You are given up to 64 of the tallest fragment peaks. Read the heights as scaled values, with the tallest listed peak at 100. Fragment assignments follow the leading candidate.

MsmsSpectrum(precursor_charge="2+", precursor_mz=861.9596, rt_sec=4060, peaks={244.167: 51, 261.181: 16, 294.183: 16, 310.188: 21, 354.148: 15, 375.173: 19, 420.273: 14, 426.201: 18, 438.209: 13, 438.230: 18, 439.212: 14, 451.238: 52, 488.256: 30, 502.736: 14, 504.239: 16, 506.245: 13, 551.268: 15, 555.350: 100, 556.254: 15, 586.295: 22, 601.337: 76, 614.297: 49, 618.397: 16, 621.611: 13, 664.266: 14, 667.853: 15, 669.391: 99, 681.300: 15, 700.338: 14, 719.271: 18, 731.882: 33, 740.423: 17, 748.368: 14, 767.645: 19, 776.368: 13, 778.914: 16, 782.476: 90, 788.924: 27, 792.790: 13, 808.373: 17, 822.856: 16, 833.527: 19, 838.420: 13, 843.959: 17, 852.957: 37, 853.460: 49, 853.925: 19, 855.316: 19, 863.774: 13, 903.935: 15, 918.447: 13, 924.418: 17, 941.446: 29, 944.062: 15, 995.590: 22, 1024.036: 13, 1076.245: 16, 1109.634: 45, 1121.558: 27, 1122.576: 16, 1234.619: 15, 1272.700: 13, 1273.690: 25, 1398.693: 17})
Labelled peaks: y2 244.167 | y5 555.350 | y6 669.391 | y7 782.476 | y9 995.590 | y10 1109.634 | y11 1272.700 | y12^2 731.882 | b3 451.238 | b4 614.297 | b7 941.446 | b7-NH3 924.418 | precursor-H2O^2 852.957 | precursor-NH3^2 853.460 | int(W[Trp->Kynurenin]Y) 354.148
Best hit: FLW[Trp->Kynurenin]YNNVINPTLPK
ID confidence: 90%
PTMs: oxidation to kynurenine on W3; Theoretical neutral mass: 1721.9141 Da; Precursor mass error: -5.5 ppm; Bonds covered: 8 of 13; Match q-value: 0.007; Neutral mass: 1721.905 Da; Residues whose order the peaks leave open: F1-L2, N6-V7, P10-L12, P13-K14

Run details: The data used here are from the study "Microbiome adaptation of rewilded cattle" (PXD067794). Biological source: Bos taurus. Sample details: material: feces; setting: rewilded free-ranging herd, forest and coastal foraging; extract: microbial cell protein, in-gel tryptic digest. The digestion used trypsin. Measurements were performed with timsTOF Pro as the instrument.